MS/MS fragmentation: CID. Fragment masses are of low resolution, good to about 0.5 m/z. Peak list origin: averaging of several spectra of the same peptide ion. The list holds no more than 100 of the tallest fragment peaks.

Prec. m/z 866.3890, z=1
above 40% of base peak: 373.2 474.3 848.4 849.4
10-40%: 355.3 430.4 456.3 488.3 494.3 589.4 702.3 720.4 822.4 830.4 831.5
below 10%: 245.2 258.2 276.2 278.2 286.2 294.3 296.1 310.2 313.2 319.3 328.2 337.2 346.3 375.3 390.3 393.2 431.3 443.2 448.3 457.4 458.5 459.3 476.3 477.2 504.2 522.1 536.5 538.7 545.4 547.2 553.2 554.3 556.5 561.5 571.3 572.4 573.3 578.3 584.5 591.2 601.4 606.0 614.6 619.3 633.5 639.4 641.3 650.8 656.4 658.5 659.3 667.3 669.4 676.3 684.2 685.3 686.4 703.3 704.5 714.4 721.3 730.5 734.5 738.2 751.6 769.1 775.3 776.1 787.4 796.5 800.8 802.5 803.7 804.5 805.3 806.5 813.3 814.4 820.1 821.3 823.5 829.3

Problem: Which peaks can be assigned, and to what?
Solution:
- 848.4: prec-H2O
- 373.2: y3
- 474.3: y4
- 589.4: y5
- 456.3: y4-H2O
- 702.3: b6-H2O
- 355.3: y3-H2O
- 720.4: b6
- 494.3: b4
- 571.3: y5-H2O
- 572.4: y5-H2O isotope
- 457.4: y4-H2O isotope
- 721.3: b6 isotope

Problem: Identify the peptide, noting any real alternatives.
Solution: YNDTPEK
ID confidence: confident, 99%

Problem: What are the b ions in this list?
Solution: b4 and b6.

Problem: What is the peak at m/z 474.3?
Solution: m/z 474.3 is assigned as y4, that is, the last 4 residues (TPEK), charge 1+.